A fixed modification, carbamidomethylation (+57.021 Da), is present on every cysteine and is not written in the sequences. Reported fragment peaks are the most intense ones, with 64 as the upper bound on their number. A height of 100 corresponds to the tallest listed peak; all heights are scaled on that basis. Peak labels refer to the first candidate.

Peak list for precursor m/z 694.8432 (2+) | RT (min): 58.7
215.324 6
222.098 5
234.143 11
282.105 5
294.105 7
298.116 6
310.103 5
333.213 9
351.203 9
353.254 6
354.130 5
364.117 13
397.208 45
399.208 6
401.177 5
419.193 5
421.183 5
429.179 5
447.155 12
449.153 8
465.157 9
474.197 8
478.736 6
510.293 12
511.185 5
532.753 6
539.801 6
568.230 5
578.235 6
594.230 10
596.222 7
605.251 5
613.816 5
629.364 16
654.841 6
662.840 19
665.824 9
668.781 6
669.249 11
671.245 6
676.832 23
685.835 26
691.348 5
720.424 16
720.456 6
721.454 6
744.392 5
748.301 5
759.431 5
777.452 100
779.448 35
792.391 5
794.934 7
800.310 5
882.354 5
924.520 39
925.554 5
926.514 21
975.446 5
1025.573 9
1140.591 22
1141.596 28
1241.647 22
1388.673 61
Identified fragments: y2+ +SK = 234.143, y3+ +Y = 397.208, y4+ +I = 510.293, y6+ +PI = 720.424, y7+ +G = 777.452, y8+ +F = 924.520, y9+ +T = 1025.573, y10+ +D = 1140.591, y11+ +T = 1241.647, b3+ +M[+15.9949]TD = 364.117, b4+ +T = 465.157, b6+ +FG = 669.249, y7-H2O+ = 759.431, b4-H2O+ = 447.155, b5-H2O+ = 594.230, b7-H2O+ = 748.301, p-CH4SO++ = 662.840, p-H2O++ = 685.835, p+ = 1388.673, y10+ M+1 = 1141.596
Rank 1: M[+15.9949]TDTFGPIIYSK - 99%
Calculated mass: 1387.6694 Da
Mass error: +1.8 ppm
Matched intensity: 59%
Bonds covered: 9 of 11
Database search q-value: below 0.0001
Neutral mass: 1387.672 Da
Residues the ladder does not order: P7-I8, S11-K12

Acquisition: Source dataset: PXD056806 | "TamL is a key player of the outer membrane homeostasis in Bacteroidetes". The sample under study is from Flavobacterium johnsoniae. Experimental condition: medium: CYE medium. The digesting enzyme was trypsin. Measurements were performed with timsTOF Pro as the instrument.